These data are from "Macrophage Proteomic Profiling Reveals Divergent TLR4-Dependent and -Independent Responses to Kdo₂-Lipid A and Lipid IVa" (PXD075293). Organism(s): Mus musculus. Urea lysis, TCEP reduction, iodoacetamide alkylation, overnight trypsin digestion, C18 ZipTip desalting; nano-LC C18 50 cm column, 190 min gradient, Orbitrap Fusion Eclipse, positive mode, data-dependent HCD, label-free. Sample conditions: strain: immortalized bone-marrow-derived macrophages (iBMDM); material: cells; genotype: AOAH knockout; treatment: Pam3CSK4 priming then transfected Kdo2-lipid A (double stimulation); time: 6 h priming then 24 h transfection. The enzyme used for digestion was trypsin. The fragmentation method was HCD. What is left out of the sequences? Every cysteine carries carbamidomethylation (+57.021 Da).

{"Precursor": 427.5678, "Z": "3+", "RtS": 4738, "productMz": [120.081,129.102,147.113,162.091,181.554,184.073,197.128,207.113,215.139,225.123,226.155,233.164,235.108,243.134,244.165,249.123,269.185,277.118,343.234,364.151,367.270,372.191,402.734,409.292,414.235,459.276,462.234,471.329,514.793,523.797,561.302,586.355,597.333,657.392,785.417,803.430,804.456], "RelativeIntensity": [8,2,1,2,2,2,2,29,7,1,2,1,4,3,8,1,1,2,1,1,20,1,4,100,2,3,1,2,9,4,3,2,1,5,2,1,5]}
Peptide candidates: {"SFELFADKVPK": "99%"}
PTMs: none
Formula: C61H93N13O17
Precursor error: +0.3 ppm
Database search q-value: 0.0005
Organism: Mus musculus
Peptide ends: one end was not made by the enzyme
Stretches of unproven order: none
What each peak is:
y_1 +K 147.113
y_2 +P 244.165
y_3 +V 343.234
y_4 +K 471.329
y_5 +D 586.355
y_6 +A 657.392
y_7 +F 804.456
y_7^2 402.734
y_8^2 +L 459.276
y_9^2 +E 523.797
y_10^2 +F 597.333
b_2 +SF 235.108
b_3 +E 364.151
y_1-H2O 129.102
y_2-H2O 226.155
y_9-H2O^2 514.793
a_2 207.113
internal ADKV 414.235
internal FADK 462.234
immonium F 120.081